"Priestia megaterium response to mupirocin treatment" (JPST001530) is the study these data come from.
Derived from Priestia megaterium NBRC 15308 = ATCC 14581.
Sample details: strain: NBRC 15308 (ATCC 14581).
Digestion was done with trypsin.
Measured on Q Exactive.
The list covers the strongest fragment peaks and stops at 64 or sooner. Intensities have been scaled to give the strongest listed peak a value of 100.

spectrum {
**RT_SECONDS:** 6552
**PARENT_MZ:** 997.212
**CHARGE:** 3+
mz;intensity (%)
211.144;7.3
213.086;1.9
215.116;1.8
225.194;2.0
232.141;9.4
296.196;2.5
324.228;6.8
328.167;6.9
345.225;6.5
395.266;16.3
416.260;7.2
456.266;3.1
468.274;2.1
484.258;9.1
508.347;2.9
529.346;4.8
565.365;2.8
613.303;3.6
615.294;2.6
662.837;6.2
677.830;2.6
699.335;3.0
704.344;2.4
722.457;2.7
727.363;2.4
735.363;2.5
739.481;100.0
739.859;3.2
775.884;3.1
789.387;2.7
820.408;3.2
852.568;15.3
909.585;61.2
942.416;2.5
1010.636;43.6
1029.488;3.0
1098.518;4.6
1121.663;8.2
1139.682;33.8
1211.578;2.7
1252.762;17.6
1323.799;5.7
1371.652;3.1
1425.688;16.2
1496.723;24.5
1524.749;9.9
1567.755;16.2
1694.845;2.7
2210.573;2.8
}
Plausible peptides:
  VPVMGVGFIHTADEAAAALETGIPLLAIGR, very high
Monoisotopic mass: 2988.6107 Da | Matched intensity: 78% | Cleavages seen: 16 of 29 | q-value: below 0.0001 | Species: Priestia megaterium | Order not shown by the fragments: V1-V3, M4-G5, V6-D13, P24-L25, G29-R30
Assigned peaks: [(739.48, "y7"), (909.59, "y9"), (1010.64, "y10"), (1139.68, "y11"), (1252.76, "y12"), (395.27, "PLLA internal"), (852.57, "y8"), (1524.75, "b15"), (232.14, "y2"), (484.26, "b5"), (1121.66, "y11-H2O"), (211.14, "IP internal"), (416.26, "y4"), (328.17, "PVM internal"), (324.23, "IPL internal"), (345.23, "y3"), (662.84, "b13 2+"), (1323.80, "y13"), (529.35, "y5"), (456.27, "a5"), (508.35, "PLLAI internal"), (789.39, "b16-H2O 2+"), (722.46, "y7-NH3"), (296.20, "b3"), (727.36, "b14 2+"), (215.12, "y2-NH3")]